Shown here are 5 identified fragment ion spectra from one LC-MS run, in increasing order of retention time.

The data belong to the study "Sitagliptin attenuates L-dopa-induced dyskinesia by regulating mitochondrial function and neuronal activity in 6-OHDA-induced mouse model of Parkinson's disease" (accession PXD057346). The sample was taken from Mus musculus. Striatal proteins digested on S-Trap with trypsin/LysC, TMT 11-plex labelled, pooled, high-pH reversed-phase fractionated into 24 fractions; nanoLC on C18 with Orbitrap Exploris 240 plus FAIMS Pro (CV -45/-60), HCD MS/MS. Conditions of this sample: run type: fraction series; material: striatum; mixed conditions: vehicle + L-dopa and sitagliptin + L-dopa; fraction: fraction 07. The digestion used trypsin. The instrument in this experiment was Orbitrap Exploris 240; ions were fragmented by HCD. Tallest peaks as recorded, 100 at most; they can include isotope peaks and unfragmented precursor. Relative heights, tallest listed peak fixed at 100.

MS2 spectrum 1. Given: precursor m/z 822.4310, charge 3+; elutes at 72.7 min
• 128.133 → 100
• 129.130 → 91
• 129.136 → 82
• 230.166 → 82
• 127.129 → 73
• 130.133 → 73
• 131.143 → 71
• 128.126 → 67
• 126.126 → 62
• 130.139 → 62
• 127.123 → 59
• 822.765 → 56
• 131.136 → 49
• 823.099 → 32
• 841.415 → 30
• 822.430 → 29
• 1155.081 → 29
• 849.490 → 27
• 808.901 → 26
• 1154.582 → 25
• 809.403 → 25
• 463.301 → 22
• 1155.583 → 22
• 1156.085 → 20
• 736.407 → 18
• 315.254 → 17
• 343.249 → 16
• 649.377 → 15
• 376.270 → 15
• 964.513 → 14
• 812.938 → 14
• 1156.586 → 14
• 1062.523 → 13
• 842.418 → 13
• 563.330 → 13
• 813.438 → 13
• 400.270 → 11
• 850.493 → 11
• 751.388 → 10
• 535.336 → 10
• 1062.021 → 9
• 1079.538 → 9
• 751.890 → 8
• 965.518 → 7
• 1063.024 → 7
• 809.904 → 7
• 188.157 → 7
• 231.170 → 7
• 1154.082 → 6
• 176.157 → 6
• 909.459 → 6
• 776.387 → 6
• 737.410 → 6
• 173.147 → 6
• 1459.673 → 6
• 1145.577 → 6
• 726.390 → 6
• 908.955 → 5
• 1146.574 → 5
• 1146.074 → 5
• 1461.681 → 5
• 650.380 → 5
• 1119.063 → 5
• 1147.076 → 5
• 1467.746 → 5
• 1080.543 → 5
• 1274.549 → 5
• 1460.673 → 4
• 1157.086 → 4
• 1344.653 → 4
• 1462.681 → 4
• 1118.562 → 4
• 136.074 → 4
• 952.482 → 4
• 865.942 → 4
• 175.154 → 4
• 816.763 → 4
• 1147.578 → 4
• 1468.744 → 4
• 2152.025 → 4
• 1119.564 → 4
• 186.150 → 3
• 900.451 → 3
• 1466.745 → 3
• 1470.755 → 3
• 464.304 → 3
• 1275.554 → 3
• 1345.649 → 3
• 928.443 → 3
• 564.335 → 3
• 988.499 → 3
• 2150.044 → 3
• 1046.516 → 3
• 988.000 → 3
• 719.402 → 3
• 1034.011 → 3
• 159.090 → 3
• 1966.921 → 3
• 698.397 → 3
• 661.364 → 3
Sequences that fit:
  [TMT6plex]-IGYYDSTK[TMT6plex]DDLSWSK[TMT6plex]	99%
Calculated monoisotopic mass: 2464.3094 Da
Taxon: Mus musculus
Peak assignments:
  376.270 y1
  463.301 y2
  649.377 y3
  736.407 y4
  849.490 y5
  964.513 y6
  1079.538 y7
  812.938 y10(2+)
  1062.021 y14(2+)
  343.249 b1
  400.270 b2
  563.330 b3
  726.390 b4
  841.415 b5
  928.443 b6
  751.388 b9(2+)
  808.901 b10(2+)
  908.955 b12(2+)
  1062.523 y7-17
  900.451 b12-17(2+)
  315.254 a1
  535.336 a3
  698.397 a4
  822.430 p(3+)
  661.364 internal DSTK[TMT6plex]
  136.074 imm(Y)
  159.090 imm(W)
  230.166 tag ion
  126.126 tag reporter
  127.123 tag reporter
  127.129 tag reporter
  128.126 tag reporter
  128.133 tag reporter
  129.130 tag reporter
  129.136 tag reporter
  130.133 tag reporter
  130.139 tag reporter
  131.136 tag reporter
  131.143 tag reporter
  231.170 tag ion 13C
  464.304 y2 13C
  564.335 b3 13C
  650.380 y3 13C
  737.410 y4 13C
  751.890 b9(2+) 13C
  809.403 b10(2+) 13C
  809.904 b10(2+) 13C2
  813.438 y10(2+) 13C
  822.765 p(3+) 13C
  823.099 p(3+) 13C2
  842.418 b5 13C
  850.493 y5 13C
  909.459 b12(2+) 13C
  965.518 y6 13C
  1080.543 y7 13C

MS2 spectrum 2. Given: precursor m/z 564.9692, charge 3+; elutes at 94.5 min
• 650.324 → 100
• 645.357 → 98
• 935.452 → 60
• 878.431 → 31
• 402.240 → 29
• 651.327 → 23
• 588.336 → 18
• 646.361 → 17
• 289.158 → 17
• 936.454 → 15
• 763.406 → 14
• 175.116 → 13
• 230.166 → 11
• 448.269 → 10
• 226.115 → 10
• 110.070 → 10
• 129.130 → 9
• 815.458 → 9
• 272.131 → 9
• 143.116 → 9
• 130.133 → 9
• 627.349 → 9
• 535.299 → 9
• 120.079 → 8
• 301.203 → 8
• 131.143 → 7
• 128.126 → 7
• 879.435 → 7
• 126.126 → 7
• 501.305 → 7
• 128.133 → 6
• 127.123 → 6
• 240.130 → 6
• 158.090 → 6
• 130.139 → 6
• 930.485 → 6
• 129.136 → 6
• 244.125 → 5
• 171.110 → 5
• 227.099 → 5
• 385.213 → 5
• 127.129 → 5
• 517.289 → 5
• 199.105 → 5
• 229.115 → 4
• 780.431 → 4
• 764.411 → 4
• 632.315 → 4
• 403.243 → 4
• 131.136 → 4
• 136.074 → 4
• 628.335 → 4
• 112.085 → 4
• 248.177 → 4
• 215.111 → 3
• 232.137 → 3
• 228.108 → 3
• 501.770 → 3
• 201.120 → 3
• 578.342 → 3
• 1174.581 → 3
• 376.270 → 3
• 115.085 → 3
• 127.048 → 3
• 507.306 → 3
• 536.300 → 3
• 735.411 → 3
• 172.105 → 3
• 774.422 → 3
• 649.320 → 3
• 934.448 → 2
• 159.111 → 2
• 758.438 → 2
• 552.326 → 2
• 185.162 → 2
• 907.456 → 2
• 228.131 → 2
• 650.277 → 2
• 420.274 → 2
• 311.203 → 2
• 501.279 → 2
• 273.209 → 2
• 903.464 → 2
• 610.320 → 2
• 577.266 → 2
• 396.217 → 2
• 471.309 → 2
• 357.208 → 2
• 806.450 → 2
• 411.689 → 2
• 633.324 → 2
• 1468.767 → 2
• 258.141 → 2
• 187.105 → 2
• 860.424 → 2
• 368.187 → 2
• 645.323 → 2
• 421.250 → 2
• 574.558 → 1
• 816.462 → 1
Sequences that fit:
  [TMT6plex]-AFSDLDGIGSVLGGR	99%
Calculated monoisotopic mass: 1691.9045 Da
Taxon: Mus musculus
Peak assignments:
  175.116 y1
  232.137 y2
  289.158 y3
  402.240 y4
  501.305 y5
  588.336 y6
  645.357 y7
  758.438 y8
  815.458 y9
  930.485 y10
  301.203 b1
  448.269 b2
  535.299 b3
  650.324 b4
  763.406 b5
  878.431 b6
  935.452 b7
  158.090 y1-17
  215.111 y2-17
  272.131 y3-17
  385.213 y4-17
  627.349 y7-18
  628.335 y7-17
  517.289 b3-18
  632.315 b4-18
  860.424 b6-18
  1174.581 b10-18
  273.209 a1
  420.274 a2
  507.306 a3
  735.411 a5
  907.456 a7
  143.116 internal GI-28
  159.111 internal SV-28
  171.110 internal GI
  187.105 internal SV
  201.120 internal DL-28
  226.115 internal GSV-18
  228.131 internal GIG
  229.115 internal DL
  240.130 internal IGS-18
  244.125 internal GSV
  258.141 internal IGS
  357.208 internal IGSV
  112.085 imm(R-17)
  120.079 imm(F)
  230.166 tag ion
  126.126 tag reporter
  127.123 tag reporter
  127.129 tag reporter
  128.126 tag reporter
  128.133 tag reporter
  129.130 tag reporter
  129.136 tag reporter
  130.133 tag reporter
  130.139 tag reporter
  131.136 tag reporter
  131.143 tag reporter
  403.243 y4 13C
  536.300 b3 13C
  646.361 y7 13C
  651.327 b4 13C
  764.411 b5 13C
  816.462 y9 13C
  879.435 b6 13C
  936.454 b7 13C

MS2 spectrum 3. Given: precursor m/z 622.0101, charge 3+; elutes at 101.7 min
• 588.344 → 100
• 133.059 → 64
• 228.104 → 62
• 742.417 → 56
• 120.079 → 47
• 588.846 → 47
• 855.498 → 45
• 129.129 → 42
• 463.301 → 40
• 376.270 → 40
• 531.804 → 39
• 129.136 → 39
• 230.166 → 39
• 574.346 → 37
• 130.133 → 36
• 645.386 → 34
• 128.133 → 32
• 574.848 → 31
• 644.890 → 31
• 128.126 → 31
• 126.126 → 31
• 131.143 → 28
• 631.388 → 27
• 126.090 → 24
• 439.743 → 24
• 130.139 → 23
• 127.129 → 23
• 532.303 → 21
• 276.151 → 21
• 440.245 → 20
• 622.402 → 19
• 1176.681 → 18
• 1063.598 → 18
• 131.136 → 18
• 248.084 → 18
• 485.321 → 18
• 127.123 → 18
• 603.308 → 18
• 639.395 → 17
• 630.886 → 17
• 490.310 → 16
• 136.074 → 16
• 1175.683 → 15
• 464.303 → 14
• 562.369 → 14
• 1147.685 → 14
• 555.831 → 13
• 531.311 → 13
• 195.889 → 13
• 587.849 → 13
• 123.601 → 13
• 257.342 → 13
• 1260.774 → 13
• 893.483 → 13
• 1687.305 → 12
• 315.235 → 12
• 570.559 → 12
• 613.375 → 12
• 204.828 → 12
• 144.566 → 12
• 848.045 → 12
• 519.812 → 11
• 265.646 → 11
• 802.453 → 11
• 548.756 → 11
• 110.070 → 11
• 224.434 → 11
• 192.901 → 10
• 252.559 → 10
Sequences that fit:
  [TMT6plex]-LYRTDLALILSAGDN	90%
Calculated monoisotopic mass: 1863.0305 Da
Taxon: Mus musculus
Peak assignments:
  133.059 y1
  248.084 y2
  439.743 b5(2+)
  531.804 b7(2+)
  1175.683 b8
  588.344 b8(2+)
  644.890 b9(2+)
  645.386 b3-17
  1147.685 a8
  136.074 imm(Y)
  230.166 tag ion
  126.126 tag reporter
  127.123 tag reporter
  127.129 tag reporter
  128.126 tag reporter
  128.133 tag reporter
  129.129 tag reporter
  129.136 tag reporter
  130.133 tag reporter
  130.139 tag reporter
  131.136 tag reporter
  131.143 tag reporter
  440.245 b5(2+) 13C
  532.303 b7(2+) 13C
  588.846 b8(2+) 13C
  1176.681 b8 13C

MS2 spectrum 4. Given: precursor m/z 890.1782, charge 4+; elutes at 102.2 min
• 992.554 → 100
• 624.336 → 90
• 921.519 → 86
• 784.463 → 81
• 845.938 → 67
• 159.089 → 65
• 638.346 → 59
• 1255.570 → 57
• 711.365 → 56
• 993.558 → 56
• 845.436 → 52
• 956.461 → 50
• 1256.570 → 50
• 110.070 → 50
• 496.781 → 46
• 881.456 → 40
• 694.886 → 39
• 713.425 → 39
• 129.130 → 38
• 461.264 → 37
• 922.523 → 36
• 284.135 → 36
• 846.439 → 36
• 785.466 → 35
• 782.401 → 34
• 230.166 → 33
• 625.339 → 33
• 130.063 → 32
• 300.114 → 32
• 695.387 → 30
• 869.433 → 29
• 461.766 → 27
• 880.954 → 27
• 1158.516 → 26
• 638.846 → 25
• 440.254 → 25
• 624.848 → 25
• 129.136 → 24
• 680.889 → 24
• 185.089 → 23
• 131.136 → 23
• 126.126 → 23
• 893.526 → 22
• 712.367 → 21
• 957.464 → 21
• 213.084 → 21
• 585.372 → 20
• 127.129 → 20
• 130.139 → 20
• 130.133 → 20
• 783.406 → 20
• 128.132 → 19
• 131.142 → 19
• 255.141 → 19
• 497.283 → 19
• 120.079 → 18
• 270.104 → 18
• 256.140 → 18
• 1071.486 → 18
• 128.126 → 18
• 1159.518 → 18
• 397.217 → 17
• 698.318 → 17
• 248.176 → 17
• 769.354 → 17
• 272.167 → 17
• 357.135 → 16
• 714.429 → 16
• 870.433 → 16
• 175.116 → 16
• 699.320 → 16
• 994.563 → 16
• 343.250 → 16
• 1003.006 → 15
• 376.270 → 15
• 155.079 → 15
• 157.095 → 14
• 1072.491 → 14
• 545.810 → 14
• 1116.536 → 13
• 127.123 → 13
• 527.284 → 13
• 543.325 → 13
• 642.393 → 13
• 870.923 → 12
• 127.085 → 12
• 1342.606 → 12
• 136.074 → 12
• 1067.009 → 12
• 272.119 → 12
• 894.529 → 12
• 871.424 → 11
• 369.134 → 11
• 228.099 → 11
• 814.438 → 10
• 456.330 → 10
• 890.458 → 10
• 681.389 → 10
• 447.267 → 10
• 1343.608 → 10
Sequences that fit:
  [TMT6plex]-LLEQAHAPWLWDAWGPDSPSDSSASPSPAPR	99%
Calculated monoisotopic mass: 3556.7214 Da
Taxon: Mus musculus
Peak assignments:
  175.116 y1
  272.167 y2
  440.254 y4
  527.284 y5
  624.336 y6
  711.365 y7
  782.401 y8
  869.433 y9
  956.461 y10
  1071.486 y11
  1158.516 y12
  1255.570 y13
  1342.606 y14
  343.250 b1
  456.330 b2
  585.372 b3
  713.425 b4
  784.463 b5
  921.519 b6
  461.264 b6(2+)
  992.554 b7
  496.781 b7(2+)
  638.346 b9(2+)
  694.886 b10(2+)
  845.436 b12(2+)
  880.954 b13(2+)
  255.141 y2-17
  893.526 a6
  127.085 internal GP-28
  155.079 internal GP
  157.095 internal SP-28
  185.089 internal SP
  213.084 internal PD
  256.140 internal PW-28
  270.104 internal GPD
  272.119 internal SPS
  284.135 internal PW
  300.114 internal PDS
  357.135 internal GPDS
  397.217 internal PWL
  698.318 internal PWLWD
  769.354 internal PWLWDA
  110.070 imm(H)
  159.089 imm(W)
  230.166 tag ion
  126.126 tag reporter
  127.123 tag reporter
  127.129 tag reporter
  128.126 tag reporter
  128.132 tag reporter
  129.130 tag reporter
  129.136 tag reporter
  130.133 tag reporter
  130.139 tag reporter
  131.136 tag reporter
  131.142 tag reporter
  461.766 b6(2+) 13C
  497.283 b7(2+) 13C
  625.339 y6 13C
  638.846 b9(2+) 13C
  695.387 b10(2+) 13C
  712.367 y7 13C
  714.429 b4 13C
  783.406 y8 13C
  785.466 b5 13C
  845.938 b12(2+) 13C
  846.439 b12(2+) 13C2
  870.433 y9 13C
  881.456 b13(2+) 13C
  894.529 a6 13C
  922.523 b6 13C
  957.464 y10 13C
  993.558 b7 13C
  994.563 b7 13C2
  1072.491 y11 13C
  1159.518 y12 13C
  1256.570 y13 13C
  1343.608 y14 13C

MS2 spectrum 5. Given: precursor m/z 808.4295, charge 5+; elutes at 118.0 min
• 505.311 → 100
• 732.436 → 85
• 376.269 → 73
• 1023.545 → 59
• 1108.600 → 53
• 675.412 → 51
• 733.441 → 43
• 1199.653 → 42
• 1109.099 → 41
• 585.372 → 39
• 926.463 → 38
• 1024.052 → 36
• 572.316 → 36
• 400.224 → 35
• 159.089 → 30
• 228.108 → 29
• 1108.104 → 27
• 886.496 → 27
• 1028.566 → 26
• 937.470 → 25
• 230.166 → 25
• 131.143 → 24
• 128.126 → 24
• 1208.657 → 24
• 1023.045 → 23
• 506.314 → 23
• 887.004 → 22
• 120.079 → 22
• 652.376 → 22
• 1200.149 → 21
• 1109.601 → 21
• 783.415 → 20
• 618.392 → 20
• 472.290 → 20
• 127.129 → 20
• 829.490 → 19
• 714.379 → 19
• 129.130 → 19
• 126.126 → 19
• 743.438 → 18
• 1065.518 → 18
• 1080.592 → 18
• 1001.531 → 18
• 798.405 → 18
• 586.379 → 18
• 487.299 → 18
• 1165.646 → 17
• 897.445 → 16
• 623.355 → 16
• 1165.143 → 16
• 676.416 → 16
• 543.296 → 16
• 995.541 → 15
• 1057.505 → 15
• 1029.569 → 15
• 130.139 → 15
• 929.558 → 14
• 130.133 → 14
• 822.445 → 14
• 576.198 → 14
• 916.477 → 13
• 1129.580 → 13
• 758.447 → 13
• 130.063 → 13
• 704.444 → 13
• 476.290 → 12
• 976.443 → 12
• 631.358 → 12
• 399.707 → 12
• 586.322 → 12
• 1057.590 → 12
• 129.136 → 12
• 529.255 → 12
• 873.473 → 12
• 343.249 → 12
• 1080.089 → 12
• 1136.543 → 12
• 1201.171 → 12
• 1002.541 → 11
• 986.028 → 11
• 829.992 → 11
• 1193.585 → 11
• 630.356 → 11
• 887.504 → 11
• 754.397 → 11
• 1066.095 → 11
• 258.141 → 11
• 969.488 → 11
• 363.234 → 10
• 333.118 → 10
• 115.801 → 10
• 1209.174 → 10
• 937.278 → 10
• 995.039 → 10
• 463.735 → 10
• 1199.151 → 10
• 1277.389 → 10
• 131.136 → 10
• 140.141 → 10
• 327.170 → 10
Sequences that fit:
  [TMT6plex]-LELFPVELEK[TMT6plex]DSEGLGISIIGM[Oxidation]GAGADM[Oxidation]GLEK[TMT6plex]	90%
Calculated monoisotopic mass: 4037.1561 Da
Taxon: Mus musculus
Peak assignments:
  376.269 y1
  505.311 y2
  618.392 y3
  675.412 y4
  822.445 y5
  937.470 y6
  1065.518 y8
  1193.585 y10
  343.249 b1
  472.290 b2
  585.372 b3
  732.436 b4
  829.490 b5
  1057.590 b7
  886.496 b11(2+)
  1023.045 b14(2+)
  1108.104 b16(2+)
  487.299 y2-18
  758.447 y5-64
  873.473 y6-64
  1001.531 y8-64
  1129.580 y10-64
  986.028 b13-17(2+)
  1199.151 b18-18(2+)
  1199.653 b18-17(2+)
  704.444 a4
  258.141 internal GIS
  333.118 internal GM[Oxidation]GA
  120.079 imm(F)
  230.166 tag ion
  126.126 tag reporter
  127.129 tag reporter
  128.126 tag reporter
  129.130 tag reporter
  129.136 tag reporter
  130.133 tag reporter
  130.139 tag reporter
  131.136 tag reporter
  131.143 tag reporter
  506.314 y2 13C
  586.379 b3 13C
  676.416 y4 13C
  733.441 b4 13C
  887.004 b11(2+) 13C
  887.504 b11(2+) 13C2
  1002.541 y8-64 13C
  1108.600 b16(2+) 13C
  1109.099 b16(2+) 13C2
  1109.601 b16(2+) 13C3
  1200.149 b18-17(2+) 13C